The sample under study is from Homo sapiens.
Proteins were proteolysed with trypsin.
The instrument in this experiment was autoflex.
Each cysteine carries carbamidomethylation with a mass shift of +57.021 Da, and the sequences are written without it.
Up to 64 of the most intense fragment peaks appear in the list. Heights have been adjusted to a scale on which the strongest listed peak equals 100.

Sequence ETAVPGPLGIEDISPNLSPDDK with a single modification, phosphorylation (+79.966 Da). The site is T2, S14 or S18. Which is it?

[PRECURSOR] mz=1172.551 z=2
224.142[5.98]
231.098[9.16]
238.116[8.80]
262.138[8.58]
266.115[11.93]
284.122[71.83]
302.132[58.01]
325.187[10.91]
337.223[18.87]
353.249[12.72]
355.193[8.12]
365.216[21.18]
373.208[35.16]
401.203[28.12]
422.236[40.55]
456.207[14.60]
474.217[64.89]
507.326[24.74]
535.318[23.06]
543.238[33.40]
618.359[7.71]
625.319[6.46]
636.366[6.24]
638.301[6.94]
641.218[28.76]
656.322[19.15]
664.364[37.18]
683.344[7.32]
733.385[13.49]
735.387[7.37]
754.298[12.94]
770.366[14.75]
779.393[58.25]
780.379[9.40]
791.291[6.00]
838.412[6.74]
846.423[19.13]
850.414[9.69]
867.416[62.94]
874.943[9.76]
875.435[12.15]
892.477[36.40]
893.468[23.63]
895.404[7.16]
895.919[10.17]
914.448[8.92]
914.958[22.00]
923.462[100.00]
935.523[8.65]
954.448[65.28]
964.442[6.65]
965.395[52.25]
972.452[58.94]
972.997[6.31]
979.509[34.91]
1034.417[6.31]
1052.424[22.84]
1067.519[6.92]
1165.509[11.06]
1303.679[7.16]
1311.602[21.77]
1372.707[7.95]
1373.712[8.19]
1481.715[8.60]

The signal assigned to y5 at 641.218, y6 at 754.298 and y8 at 965.395 is compatible with S18 and not with S14. With the modification on S18 there is a fit to b3 at 302.132, y5 at 641.218 and y8 at 965.395; with it on T2 there is not. The modification lies on S18, hence ETAVPGPLGIEDISPNLS[+79.9663]PDDK.

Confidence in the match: 99%
Ions assigned: 923.462 = y18-H3PO4²⁺, 284.122 = b3-H2O, 954.448 = y9-H3PO4, 474.217 = y4, 867.416 = y8-H3PO4, 972.452 = y18²⁺, 302.132 = b3, 965.395 = y8, 422.236 = internal PGPLG, 373.208 = a4, 543.238 = y5-H3PO4, 641.218 = y5, 401.203 = b4, 535.318 = internal PGPLGI, 1052.424 = y9, 1311.602 = y12-H3PO4, 365.216 = internal PGPL, 656.322 = y6-H3PO4, 846.423 = y16-H3PO4²⁺, 770.366 = y7-H3PO4, 456.207 = y4-H2O, 754.298 = y6, 1165.509 = y10, 325.187 = internal PNL, 874.943 = y17-H3PO4²⁺, 231.098 = b2, 935.523 = b10, 1481.715 = y14-H3PO4, 262.138 = y2, 895.404 = y16²⁺, 1067.519 = y10-H3PO4, 625.319 = internal PLGIED, 972.997 = y19-H3PO4²⁺, 1034.417 = y9-H2O